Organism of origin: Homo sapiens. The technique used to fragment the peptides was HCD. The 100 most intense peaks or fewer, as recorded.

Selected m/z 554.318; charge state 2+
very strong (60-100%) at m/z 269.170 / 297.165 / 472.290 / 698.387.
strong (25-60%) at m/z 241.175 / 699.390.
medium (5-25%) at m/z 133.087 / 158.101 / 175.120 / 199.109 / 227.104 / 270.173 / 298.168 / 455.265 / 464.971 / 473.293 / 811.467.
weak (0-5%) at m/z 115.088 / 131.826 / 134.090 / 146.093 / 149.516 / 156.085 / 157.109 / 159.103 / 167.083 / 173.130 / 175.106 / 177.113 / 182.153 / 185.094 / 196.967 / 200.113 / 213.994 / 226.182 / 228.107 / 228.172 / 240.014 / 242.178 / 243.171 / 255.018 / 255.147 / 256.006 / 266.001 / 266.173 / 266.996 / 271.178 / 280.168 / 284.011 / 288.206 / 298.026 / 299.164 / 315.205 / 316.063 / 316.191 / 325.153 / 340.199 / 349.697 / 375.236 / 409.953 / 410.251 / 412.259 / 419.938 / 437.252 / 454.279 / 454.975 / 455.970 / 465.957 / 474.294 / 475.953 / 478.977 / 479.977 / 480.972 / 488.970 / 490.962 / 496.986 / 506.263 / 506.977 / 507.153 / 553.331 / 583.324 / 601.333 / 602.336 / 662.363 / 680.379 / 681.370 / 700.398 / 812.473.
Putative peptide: [Carbamyl]-RPLPQQGLR
Assignment confidence: 75%
Fragment matches:
175.12	y1
269.17	a2
270.17	a2 isotope
271.18	a2 2nd isotope
288.21	y2
297.17	b2
298.17	b2 isotope
349.70	y6^2+
410.25	b3
455.27	y4-18
601.33	y5
602.34	y5 isotope
681.37	y6-17
698.39	y6
699.39	y6 isotope
700.40	y6 2nd isotope
811.47	y7
812.47	y7 isotope